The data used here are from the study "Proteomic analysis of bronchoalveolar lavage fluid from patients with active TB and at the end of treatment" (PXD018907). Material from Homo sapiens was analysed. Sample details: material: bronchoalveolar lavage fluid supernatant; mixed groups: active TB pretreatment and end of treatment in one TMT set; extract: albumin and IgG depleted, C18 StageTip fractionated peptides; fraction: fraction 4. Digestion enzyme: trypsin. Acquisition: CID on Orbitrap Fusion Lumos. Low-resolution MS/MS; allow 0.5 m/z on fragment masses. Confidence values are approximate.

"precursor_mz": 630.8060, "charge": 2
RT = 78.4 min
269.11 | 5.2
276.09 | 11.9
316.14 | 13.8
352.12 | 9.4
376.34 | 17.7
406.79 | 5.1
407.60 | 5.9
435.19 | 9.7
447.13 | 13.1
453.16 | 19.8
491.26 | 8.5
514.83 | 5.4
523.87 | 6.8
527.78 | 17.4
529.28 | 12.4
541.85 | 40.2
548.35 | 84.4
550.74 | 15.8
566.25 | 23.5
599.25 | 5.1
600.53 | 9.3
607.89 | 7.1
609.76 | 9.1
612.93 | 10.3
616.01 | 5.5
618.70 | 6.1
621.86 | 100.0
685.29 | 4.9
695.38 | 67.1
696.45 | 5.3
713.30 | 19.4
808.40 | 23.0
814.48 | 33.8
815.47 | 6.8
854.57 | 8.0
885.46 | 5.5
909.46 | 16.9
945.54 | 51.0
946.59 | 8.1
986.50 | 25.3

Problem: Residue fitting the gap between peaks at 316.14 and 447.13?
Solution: Gap: 130.99 | Match: methionine (M) | Residue mass: 131.04

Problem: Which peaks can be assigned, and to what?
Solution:
| m/z | ion |
|---|---|
| 316.14 | y2 |
| 447.13 | y3 |
| 529.28 | b2 |
| 685.29 | b4 |
| 814.48 | b5 |
| 945.54 | b6 |
| 541.85 | b7^2+ |
| 600.53 | a3 |
| 621.86 | precursor-H2O^2+ |
| 815.47 | b5 isotope |
| 946.59 | b6 isotope |

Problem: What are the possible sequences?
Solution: [+229.1629]-WLVGEMHC[+57.0215]
P(correct): 98%
Alternative assignments: none

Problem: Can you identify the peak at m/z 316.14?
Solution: m/z 316.14 corresponds to y2, i.e. the last 2 residues (HC), charge 1+.

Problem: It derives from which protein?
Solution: Complement component C7 (C7, P10643), residues 619 to 626.

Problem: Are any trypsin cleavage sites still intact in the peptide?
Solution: It has none.

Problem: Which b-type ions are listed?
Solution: b2, b4, b5, b6 and b7.